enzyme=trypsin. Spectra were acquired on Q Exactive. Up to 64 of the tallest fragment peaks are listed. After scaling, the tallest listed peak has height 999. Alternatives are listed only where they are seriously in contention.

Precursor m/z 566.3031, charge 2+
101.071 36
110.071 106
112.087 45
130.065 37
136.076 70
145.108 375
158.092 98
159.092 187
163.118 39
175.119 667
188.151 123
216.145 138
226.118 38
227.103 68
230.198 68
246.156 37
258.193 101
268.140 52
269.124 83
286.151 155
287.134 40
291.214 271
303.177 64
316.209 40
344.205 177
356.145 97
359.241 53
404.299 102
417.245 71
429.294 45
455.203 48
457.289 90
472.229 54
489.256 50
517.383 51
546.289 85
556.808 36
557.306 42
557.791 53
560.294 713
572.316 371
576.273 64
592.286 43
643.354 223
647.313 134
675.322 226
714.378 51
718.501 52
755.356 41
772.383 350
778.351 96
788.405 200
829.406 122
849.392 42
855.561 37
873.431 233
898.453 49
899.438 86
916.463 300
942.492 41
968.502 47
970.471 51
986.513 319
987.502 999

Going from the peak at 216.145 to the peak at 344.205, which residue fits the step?
The gap equals 128.060 and corresponds to glutamine (Q), which has a residue mass of 128.059.

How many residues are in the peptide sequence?
Peptide length = 8 residues.

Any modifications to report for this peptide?
Yes, it bears an iTRAQ 4-plex tag on the N-terminus.

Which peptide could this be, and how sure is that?
(itraq4)-AQLDAWQR (almost certain)

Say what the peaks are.
y4 at 560.294, y1 at 175.119, intact tag at 145.108, b4 at 572.316, y7 at 916.463, y5 at 675.322, b5 at 643.354, y6 at 788.405, immonium W at 159.092, b2 at 344.205, y2-NH3 at 286.151, b1 at 216.145, a1 at 188.151, y1-NH3 at 158.092, b3 at 457.289, y7-NH3 at 899.438, y2 at 303.177, y3-NH3 at 472.229, precursor-NH3++ at 557.791, y3 at 489.256, y7-H2O at 898.453, a3 at 429.294, immonium R-NH3 at 112.087, a2 at 316.209, immonium Q at 101.071

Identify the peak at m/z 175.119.
m/z 175.119 is y1: the last residue (R), charge 1+.

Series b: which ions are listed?
b1, b2, b3, b4 and b5.

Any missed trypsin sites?
Missed sites: 0.